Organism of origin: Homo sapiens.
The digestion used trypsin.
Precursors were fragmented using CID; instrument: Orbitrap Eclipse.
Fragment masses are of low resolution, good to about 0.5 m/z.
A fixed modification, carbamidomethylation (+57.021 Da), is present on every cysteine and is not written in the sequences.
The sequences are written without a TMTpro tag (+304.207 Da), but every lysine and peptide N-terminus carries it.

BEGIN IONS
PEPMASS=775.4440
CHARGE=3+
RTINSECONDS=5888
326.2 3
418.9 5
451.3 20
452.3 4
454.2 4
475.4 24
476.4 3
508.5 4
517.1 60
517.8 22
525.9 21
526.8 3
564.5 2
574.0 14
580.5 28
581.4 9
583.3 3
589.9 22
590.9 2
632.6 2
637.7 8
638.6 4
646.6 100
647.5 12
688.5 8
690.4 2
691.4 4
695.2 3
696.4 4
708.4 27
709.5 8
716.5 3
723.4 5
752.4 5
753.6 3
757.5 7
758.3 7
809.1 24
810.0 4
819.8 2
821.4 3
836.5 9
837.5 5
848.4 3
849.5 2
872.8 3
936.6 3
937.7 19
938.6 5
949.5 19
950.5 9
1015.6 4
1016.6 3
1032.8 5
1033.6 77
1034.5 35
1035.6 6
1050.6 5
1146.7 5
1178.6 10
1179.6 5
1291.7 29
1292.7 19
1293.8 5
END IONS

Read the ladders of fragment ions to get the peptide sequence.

A precursor at m/z 775.4440 with charge 3+ means a neutral mass of 2323.310 Da.

y ions, from the C-terminus, starting at water plus a proton (19.018):
y1 451.3: +432.3 = K(+304.21)
y3 708.4: +257.1 = tentatively A + W, or C(+57.02) + P, or E + Q, or R + T, order unknown
y4 821.4: +113.0 = L/I
y5 936.6: +115.2 = D
y6 1033.6: +97.0 = P
y7 1146.7: +113.1 = L/I
End of the y ladder to MH+: 1177.6 = a gap, not read here

From a start of one proton (1.007), the b ions read from the N-terminal end:
b 723.4: +722.4 = a gap, not read here
b 836.5: +113.1 = L/I
b 949.5: +113.0 = L/I
b 1050.6: +101.1 = T
b 1178.6: +128.0 = Q
b 1291.7: +113.1 = L/I

These singly charged ions give only part of the sequence: (722.4 Da)LLTQLPDL(257.1 Da)K. Any L could be I.

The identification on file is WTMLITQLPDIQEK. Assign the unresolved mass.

Gap 722.4 -> (tmtpro)-WTM (722.375)
Gap 257.1 -> QE (257.101)
Total: 2323.311 Da calculated, 2323.310 Da from the precursor.

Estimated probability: 0.99
Labelled peaks: 451.3 [y1], 708.4 [y3], 821.4 [y4], 936.6 [y5], 1033.6 [y6], 517.1 [y6(2+)], 1146.7 [y7], 574.0 [y7(2+)], 688.5 [y9(2+)], 723.4 [b3], 836.5 [b4], 949.5 [b5], 475.4 [b5(2+)], 1050.6 [b6], 525.9 [b6(2+)], 1178.6 [b7], 589.9 [b7(2+)], 1291.7 [b8], 646.6 [b8(2+)], 752.4 [b10(2+)], 809.1 [b11(2+)], 937.7 [b13(2+)], 690.4 [y3-18], 691.4 [y3-17], 1015.6 [y6-18], 452.3 [y1 iso1], 709.5 [y3 iso1], 837.5 [b4 iso1], 950.5 [b5 iso1], 1034.5 [y6 iso1], 1179.6 [b7 iso1], 1292.7 [b8 iso1]